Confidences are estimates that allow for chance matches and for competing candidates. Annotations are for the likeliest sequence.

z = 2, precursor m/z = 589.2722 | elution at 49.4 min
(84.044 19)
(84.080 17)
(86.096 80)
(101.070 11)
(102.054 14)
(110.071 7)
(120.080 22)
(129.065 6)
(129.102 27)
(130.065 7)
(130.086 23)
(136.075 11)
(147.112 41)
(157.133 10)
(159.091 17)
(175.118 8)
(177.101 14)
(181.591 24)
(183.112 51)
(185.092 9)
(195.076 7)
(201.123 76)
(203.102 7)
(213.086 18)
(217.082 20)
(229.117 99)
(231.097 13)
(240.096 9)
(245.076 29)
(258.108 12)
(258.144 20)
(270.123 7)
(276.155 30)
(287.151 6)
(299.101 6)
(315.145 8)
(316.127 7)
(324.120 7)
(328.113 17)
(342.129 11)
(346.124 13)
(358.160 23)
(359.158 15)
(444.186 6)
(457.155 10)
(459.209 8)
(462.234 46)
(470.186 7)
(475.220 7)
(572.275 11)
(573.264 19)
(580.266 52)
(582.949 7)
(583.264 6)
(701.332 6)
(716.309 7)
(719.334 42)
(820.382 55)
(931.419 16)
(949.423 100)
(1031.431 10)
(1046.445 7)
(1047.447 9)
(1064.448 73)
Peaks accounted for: imm E-H2O at 84.044 | imm K-NH3 at 84.080 | imm L/I at 86.096 | imm Q at 101.070 | imm E at 102.054 | y1-H2O at 129.102 | y1-NH3 at 130.086 | y1 at 147.112 | imm W at 159.091 | a2 at 201.123 | int. ET-CO at 203.102 | int. ET-H2O at 213.086 | int. DE-CO at 217.082 | b2 at 229.117 | int. ET at 231.097 | int. EQ-H2O at 240.096 | int. DE at 245.076 | int. EQ at 258.108 | y2-H2O at 258.144 | y2 at 276.155 | int. QW-CO at 287.151 | int. QW at 315.145 | int. WE at 316.127 | int. DET-H2O at 328.113 | int. DET at 346.124 | b3 at 358.160 | int. TEQ at 359.158 | int. EQW at 444.186 | b4 at 459.209 | y3 at 462.234 | y7²⁺ at 475.220 | y4-H2O at 572.275 | y4-NH3 at 573.264 | parent-H2O²⁺ at 580.266 | b6 at 716.309 | y5 at 719.334 | y6 at 820.382 | y7-H2O at 931.419 | y7 at 949.423 | b8 at 1031.431 | y8-H2O at 1046.445 | y8-H2O iso1 at 1047.447 | y8 at 1064.448
First choice: LDETEQWEK
Confidence: 0.99
PTMs: none
Molecular formula: C51H76N12O20
Calculated monoisotopic mass: 1176.5299 Da
Explained intensity: 82%
Bonds covered: 7 of 8
Measured neutral mass: 1176.530 Da

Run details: Species sampled: Homo sapiens. The sample: material: sural nerve tissue, fresh frozen; extract: RIPA buffer then 8 M urea, Bullet Blender; dose: 10000 µg tissue. Proteolytic enzyme: trypsin. MS instrument: Orbitrap Eclipse | fragmentation: HCD.